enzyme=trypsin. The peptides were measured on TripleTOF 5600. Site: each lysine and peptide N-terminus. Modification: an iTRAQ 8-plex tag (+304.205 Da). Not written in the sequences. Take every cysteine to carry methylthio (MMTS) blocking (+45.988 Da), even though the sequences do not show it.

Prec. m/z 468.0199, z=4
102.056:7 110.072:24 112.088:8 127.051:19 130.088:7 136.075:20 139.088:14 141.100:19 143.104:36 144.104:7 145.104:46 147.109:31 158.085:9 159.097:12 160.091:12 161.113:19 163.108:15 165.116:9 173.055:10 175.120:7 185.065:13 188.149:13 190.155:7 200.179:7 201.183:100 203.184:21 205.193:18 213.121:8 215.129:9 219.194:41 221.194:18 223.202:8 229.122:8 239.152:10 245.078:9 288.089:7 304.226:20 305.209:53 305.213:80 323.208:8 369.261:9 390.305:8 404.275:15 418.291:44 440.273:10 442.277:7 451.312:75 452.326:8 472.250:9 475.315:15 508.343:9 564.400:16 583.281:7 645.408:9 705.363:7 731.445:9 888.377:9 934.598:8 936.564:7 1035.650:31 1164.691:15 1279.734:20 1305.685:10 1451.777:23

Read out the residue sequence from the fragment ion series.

The precursor at m/z 468.0199, charge 4+, has a neutral mass of 1868.050 Da.

y fragments, read from the C-terminus, starting with one water and one proton (19.018):
y1 451.312: +432.294 = K(+304.21)
y2 564.400: +113.088 = L/I
y 936.564: +372.164 = a mass that would fit W + W
y 1035.650: +99.086 = V
y 1164.691: +129.041 = E
y 1279.734: +115.043 = D
y 1451.777: +172.043 = a gap that could be D + G
Delta mass, final y ion to intact peptide (MH+): 417.28 = L/I with the terminal +304.21

b ions read from the N-terminal end; the starting point is a proton (1.007):
b1 418.291: +417.284 = L/I with the terminal +304.21
b2 475.315: +57.024 = G
b4 705.363: +230.048 = a mass that would fit D + D

From b 475.315, y 1279.734 and the neutral mass: 115.02 = D

These steps get as far as LGDDEV<372.164>LK, leaving the gaps open. L stands for leucine or isoleucine, which have the same mass.

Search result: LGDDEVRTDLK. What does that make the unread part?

- RTD: calculated 372.176, observed 372.164
The peptide's calculated mass is 1868.046 Da.

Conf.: 0.99
Fragment matches: 451.31 (y1); 564.40 (y2); 936.56 (y5); 1035.65 (y6); 1164.69 (y7); 1279.73 (y8); 1451.78 (y10); 418.29 (b1); 475.32 (b2); 705.36 (b4); 390.31 (a1); 472.25 (int(VRTD)); 305.21 (intact tag)